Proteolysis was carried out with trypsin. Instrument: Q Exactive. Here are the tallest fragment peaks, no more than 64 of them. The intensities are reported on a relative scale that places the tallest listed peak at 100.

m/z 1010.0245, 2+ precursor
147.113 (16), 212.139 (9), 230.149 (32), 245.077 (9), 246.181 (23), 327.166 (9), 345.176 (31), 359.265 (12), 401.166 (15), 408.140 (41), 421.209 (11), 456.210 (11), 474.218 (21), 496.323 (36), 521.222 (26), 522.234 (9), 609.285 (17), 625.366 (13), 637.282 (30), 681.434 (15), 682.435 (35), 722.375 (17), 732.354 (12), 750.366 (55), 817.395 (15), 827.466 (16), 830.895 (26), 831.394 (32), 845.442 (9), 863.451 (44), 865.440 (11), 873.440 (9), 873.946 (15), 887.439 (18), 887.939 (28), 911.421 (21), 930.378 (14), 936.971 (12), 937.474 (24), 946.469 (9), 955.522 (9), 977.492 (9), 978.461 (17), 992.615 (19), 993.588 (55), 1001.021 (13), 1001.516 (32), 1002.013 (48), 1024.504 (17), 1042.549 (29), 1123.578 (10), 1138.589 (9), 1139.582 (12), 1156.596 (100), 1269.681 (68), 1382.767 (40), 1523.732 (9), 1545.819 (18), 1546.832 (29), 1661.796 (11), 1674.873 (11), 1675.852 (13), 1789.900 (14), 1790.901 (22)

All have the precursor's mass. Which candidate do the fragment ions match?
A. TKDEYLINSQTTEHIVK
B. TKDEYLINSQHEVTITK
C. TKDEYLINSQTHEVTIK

TKDEYLINSQTTEHIVK, candidate A. The counts of b and y ions that match are 25 for A, 18 for B and 18 for C.

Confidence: almost certain
Matched peaks:
147.113 → y1
246.181 → y2
359.265 → y3
496.323 → y4
625.366 → y5
827.466 → y7
955.522 → y8
1042.549 → y9
1156.596 → y10
1269.681 → y11
1382.767 → y12
1545.819 → y13
1674.873 → y14
1789.900 → y15
230.149 → b2
345.176 → b3
474.218 → b4
637.282 → b5
750.366 → b6
863.451 → b7
977.492 → b8
1523.732 → b13
830.895 → b14++
887.439 → b15++
936.971 → b16++
1138.589 → y10-H2O
212.139 → b2-H2O
327.166 → b3-H2O
456.210 → b4-H2O
732.354 → b6-H2O
845.442 → b7-H2O
609.285 → a5
722.375 → a6
1001.021 → precursor-H2O++
1001.516 → precursor-NH3++
245.077 → int. DE
408.140 → int. DEY
521.222 → int. DEYL
831.394 → b14++ iso1
887.939 → b15++ iso1
937.474 → b16++ iso1
1002.013 → precursor-NH3++ iso1
1546.832 → y13 iso1
1790.901 → y15 iso1